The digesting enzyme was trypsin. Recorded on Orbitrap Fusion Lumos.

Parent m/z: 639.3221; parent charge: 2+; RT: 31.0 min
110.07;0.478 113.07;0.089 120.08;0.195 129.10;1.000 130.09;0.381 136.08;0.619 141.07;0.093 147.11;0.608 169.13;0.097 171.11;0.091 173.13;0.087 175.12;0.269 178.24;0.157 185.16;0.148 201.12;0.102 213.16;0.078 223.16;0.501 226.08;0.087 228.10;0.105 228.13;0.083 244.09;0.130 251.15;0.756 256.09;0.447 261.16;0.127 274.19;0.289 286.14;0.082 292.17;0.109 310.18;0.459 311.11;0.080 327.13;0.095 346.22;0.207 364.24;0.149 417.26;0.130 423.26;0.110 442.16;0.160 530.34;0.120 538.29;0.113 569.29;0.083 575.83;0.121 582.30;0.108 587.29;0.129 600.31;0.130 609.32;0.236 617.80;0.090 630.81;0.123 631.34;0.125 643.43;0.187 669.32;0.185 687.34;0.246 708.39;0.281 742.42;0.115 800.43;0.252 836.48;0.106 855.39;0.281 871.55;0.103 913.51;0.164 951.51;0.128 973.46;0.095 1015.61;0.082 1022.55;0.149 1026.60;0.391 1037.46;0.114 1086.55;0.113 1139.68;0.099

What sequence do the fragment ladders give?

Since the precursor at m/z 639.3221 has charge 2+, its neutral mass is 1276.630 Da.

Reading from the C-terminal end, the y series starts at water plus a proton (19.018):
y1 147.11: +128.09 = K
y2 310.18: +163.07 = Y
y3 423.26: +113.08 = L/I
y4 538.29: +115.03 = D
y5 609.32: +71.03 = A
y6 708.39: +99.07 = V
y7 836.48: +128.09 = K
y8 951.51: +115.03 = D
y9 1022.55: +71.04 = A
From the last y ion up to MH+: 255.09 = an unresolved gap

b series, N-terminal end first, starting from the mass of a proton (1.007):
b1 141.07: +140.06 = N with the terminal +26.02
b2 256.09: +115.02 = D
b3 327.13: +71.04 = A
b4 442.16: +115.03 = D
b6 669.32: +227.16 = a gap that may be K + V (this step gives no order)
b ion 855.39: +186.07 = a gap that may be W, or A + D, or E + G (this step gives no order)
The whole peptide (MH+ - H2O) lies 404.24 above the last b ion, matching an unresolved gap

The matching sequence is (+26.02)-NDADKVADIYK, which has a calculated mass of 1276.630 Da. The masses do not tell L from I, so that choice is not read from the ladders.

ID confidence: 90%
Annotation:
  113.07 a1
  129.10 y1-H2O
  130.09 y1-NH3
  136.08 imm. Y
  141.07 b1
  147.11 y1
  228.10 a2
  256.09 b2
  286.14 int. VAD
  292.17 y2-H2O
  310.18 y2
  327.13 b3
  423.26 y3
  442.16 b4
  538.29 y4
  569.29 y10++
  609.32 y5
  630.81 p-NH3++
  669.32 b6
  708.39 y6
  836.48 y7
  855.39 b8
  951.51 y8
  1022.55 y9